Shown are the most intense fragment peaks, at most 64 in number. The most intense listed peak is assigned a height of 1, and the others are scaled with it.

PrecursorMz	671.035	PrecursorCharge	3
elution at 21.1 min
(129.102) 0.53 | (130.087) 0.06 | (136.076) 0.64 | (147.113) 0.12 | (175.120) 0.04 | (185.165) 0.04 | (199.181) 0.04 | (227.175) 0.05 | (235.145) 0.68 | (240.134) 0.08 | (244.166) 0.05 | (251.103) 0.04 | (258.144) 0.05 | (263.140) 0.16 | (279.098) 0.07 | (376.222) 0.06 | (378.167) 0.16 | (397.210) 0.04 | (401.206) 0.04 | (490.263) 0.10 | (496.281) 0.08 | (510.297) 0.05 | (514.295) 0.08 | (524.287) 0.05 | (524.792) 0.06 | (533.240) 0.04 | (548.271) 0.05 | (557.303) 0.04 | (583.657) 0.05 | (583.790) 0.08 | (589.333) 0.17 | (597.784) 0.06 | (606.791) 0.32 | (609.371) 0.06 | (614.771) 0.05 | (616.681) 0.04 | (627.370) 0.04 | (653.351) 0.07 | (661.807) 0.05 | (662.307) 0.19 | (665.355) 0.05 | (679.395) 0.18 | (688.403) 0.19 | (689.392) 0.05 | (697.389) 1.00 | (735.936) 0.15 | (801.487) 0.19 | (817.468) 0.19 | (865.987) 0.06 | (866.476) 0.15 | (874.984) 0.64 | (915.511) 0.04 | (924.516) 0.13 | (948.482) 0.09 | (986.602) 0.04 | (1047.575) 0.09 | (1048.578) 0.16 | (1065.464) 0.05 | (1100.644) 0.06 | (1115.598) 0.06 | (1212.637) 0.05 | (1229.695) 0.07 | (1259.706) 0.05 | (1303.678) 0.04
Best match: YVDYLKENGKLVVNTQK (prob. 0.99)
Modified residues: none
Calculated mass: 2010.0786 Da
Explained intensity: 60%
Cleavages seen: 14 of 16
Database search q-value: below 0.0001
Neutral mass: 2010.083 Da
Fragment ions:
(129.102) 0.53 y1-H2O | (130.087) 0.06 y1-NH3 | (136.076) 0.64 Imm-Y | (147.113) 0.12 y1 | (175.120) 0.04 ? | (185.165) 0.04 ? | (199.181) 0.04 ? | (227.175) 0.05 ? | (235.145) 0.68 a2 | (240.134) 0.08 ? | (244.166) 0.05 ? | (251.103) 0.04 internal-DY-CO | (258.144) 0.05 y2-NH3 | (263.140) 0.16 b2 | (279.098) 0.07 internal-DY | (376.222) 0.06 y3 | (378.167) 0.16 b3 | (397.210) 0.04 ? | (401.206) 0.04 ? | (490.263) 0.10 y4 | (496.281) 0.08 ? | (510.297) 0.05 ? | (514.295) 0.08 ? | (524.287) 0.05 ? | (524.792) 0.06 ? | (533.240) 0.04 ? | (548.271) 0.05 ? | (557.303) 0.04 ? | (583.657) 0.05 y15+++ | (583.790) 0.08 ? | (589.333) 0.17 y5 | (597.784) 0.06 ? | (606.791) 0.32 ? | (609.371) 0.06 ? | (614.771) 0.05 ? | (616.681) 0.04 y16+++ | (627.370) 0.04 ? | (653.351) 0.07 b11-H2O++ | (661.807) 0.05 ? | (662.307) 0.19 ? | (665.355) 0.05 prec-NH3+++ | (679.395) 0.18 y12++ | (688.403) 0.19 y6 | (689.392) 0.05 ? | (697.389) 1.00 ? | (735.936) 0.15 y13++ | (801.487) 0.19 y7 | (817.468) 0.19 y14++ | (865.987) 0.06 ? | (866.476) 0.15 y15-NH3++ | (874.984) 0.64 y15++ | (915.511) 0.04 y16-H2O++ | (924.516) 0.13 y16++ | (948.482) 0.09 ? | (986.602) 0.04 y9 | (1047.575) 0.09 ? | (1048.578) 0.16 ? | (1065.464) 0.05 ? | (1100.644) 0.06 y10 | (1115.598) 0.06 ? | (1212.637) 0.05 ? | (1229.695) 0.07 y11 | (1259.706) 0.05 ? | (1303.678) 0.04 ?

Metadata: Species listed for the study: Nitratidesulfovibrio vulgaris str. Hildenborough and Methanococcus maripaludis S2. Sample details: treatment: monoculture; material: whole cells; medium: CCMA medium, anaerobic, 37 °C; time: stationary phase. Proteolytic enzyme: trypsin. Mass spectrometer: Orbitrap Exploris 480. Fragmentation method: HCD.